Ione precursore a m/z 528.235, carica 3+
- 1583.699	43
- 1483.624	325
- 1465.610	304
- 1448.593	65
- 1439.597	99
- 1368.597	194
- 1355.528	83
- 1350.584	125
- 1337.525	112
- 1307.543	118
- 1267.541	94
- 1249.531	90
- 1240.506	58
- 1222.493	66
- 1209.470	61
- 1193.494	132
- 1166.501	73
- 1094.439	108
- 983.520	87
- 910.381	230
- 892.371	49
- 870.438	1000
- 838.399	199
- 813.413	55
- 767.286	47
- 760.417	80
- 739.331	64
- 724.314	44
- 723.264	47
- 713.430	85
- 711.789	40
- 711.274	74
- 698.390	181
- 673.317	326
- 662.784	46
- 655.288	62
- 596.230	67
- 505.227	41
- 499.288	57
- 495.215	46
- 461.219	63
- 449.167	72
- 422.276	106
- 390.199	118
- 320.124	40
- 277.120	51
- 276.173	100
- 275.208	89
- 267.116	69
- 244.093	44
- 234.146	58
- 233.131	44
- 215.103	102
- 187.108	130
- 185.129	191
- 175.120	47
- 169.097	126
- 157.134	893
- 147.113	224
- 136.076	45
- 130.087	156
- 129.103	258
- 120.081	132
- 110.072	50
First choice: VDTTLVQDPADNEK + a calcium ion in place of two protons (+37.947 Da) (site open) [strong, 90%]
Source protein: Uncharacterized protein (SMACR_01282, A0A8S8ZXI4)
Neutral mass: 1581.683 Da
Marked peaks:
  147.113 y1
  390.199 y3
  505.227 y4
  673.317 y6
  1166.501 y10
  1267.541 y11
  1368.597 y12
  1483.624 y13
  495.215 y13^3
  215.103 b2
  910.381 b8
  1193.494 b11
  1307.543 b12
  129.103 y1-18
  130.087 y1-17
  1249.531 y11-18
  1350.584 y12-18
  1465.610 y13-18
  892.371 b8-18
  187.108 a2

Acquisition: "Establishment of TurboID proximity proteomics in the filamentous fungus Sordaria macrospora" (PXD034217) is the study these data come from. Derived from Sordaria macrospora. Conditions of this sample: material: mycelium; medium: Sordaria Westergaard's medium with 50 nM biotin and 40 mg/L arginine; time: 4 days growth; treatment: biotin boost 10 µM, 30 min; extract: biotin affinity purification (Strep-Tactin). Peptides were produced with trypsin as the protease. Instrument | Q Exactive HF. Processing: isotope clusters collapsed and converted to charge 1; other peaks left as measured.